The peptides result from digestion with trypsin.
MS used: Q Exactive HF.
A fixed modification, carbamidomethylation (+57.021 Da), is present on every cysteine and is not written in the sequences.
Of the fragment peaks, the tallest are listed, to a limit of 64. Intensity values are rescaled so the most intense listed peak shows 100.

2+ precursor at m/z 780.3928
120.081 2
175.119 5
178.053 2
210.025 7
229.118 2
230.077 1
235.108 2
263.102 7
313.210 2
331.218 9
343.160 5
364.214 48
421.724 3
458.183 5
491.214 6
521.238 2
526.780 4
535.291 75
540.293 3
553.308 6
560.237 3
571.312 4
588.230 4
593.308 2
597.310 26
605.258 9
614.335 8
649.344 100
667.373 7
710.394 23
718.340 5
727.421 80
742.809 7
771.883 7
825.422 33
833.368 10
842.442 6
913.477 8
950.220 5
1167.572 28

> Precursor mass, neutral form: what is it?
Result 1558.771 Da; calc: (m/z − 1.00728) × 2.

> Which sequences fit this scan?
FDIDNIDIGPERR
Certainty: 0.99

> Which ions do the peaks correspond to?
120.081 imm(F); 175.119 y1; 229.118 internal DI; 230.077 internal DN; 235.108 a2; 263.102 b2; 313.210 y2-H2O; 331.218 y2; 343.160 internal IDN; 364.214 y6++; 421.724 y7++; 491.214 b4; 526.780 y9-NH3++; 535.291 y9++; 540.293 y4-NH3; 588.230 b5-NH3; 597.310 y5-NH3; 605.258 b5; 614.335 y5; 649.344 y11++; 710.394 y6-NH3; 718.340 b6; 727.421 y6; 771.883 p-NH3++; 825.422 y7-NH3; 833.368 b7; 842.442 y7; 1167.572 y10-NH3

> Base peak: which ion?
The m/z 649.344 peak is y11++, meaning the last 11 residues (IDNIDIGPERR), charge 2+.

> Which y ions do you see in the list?
y1, y2, y5, y6, y7, y9 and y11.